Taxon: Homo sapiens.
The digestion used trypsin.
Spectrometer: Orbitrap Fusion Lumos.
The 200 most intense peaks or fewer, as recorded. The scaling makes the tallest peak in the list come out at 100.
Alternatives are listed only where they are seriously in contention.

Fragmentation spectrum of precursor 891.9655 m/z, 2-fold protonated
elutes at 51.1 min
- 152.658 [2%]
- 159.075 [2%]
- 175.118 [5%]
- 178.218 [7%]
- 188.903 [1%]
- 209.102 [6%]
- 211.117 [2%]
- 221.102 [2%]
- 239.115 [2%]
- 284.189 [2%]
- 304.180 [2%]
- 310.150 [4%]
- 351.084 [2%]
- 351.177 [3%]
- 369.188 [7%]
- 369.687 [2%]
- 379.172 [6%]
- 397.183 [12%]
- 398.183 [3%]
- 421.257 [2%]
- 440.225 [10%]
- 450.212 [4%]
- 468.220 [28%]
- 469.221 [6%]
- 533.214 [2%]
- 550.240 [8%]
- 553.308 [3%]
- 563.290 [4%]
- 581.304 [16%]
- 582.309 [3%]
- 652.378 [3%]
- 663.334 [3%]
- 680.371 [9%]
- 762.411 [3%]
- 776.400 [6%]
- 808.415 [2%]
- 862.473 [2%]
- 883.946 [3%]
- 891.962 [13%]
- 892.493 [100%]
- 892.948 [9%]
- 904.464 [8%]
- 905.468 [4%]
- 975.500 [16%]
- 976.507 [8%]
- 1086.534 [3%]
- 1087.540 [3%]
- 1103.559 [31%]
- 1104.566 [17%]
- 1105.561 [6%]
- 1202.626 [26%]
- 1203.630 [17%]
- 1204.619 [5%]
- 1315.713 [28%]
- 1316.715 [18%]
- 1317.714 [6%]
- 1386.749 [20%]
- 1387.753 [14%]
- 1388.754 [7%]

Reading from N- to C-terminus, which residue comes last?
Arginine (R).

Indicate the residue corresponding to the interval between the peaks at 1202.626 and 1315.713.
Taking the difference yields 113.087, in agreement with leucine or isoleucine (L/I), residue mass 113.084.

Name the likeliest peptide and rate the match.
SATHALVQAQLIC[Carbamidomethyl]SGAR - very strong, 99%

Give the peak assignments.
175.118 [y1]; 550.240 [y5]; 776.400 [y7]; 904.464 [y8]; 975.500 [y9]; 1103.559 [y10]; 1202.626 [y11]; 1315.713 [y12]; 1386.749 [y13]; 762.411 [y14++]; 159.075 [b2]; 397.183 [b4]; 468.220 [b5]; 581.304 [b6]; 680.371 [b7]; 533.214 [y5-NH3]; 1086.534 [y10-NH3]; 379.172 [b4-H2O]; 450.212 [b5-H2O]; 563.290 [b6-H2O]; 369.188 [a4]; 440.225 [a5]; 553.308 [a6]; 652.378 [a7]; 891.962 [precursor++]; 209.102 [internal HA]; 211.117 [internal TH-CO]; 221.102 [internal TH-H2O]; 239.115 [internal TH]; 310.150 [internal ATH]; 421.257 [internal HALV]; 398.183 [b4 M+1]; 469.221 [b5 M+1]; 582.309 [b6 M+1]; 905.468 [y8 M+1]; 976.507 [y9 M+1]; 1087.540 [y10-NH3 M+1]; 1104.566 [y10 M+1]; 1105.561 [y10 M+2]; 1203.630 [y11 M+1]; 1316.715 [y12 M+1]; 1317.714 [y12 M+2]; 1387.753 [y13 M+1]; 1388.754 [y13 M+2]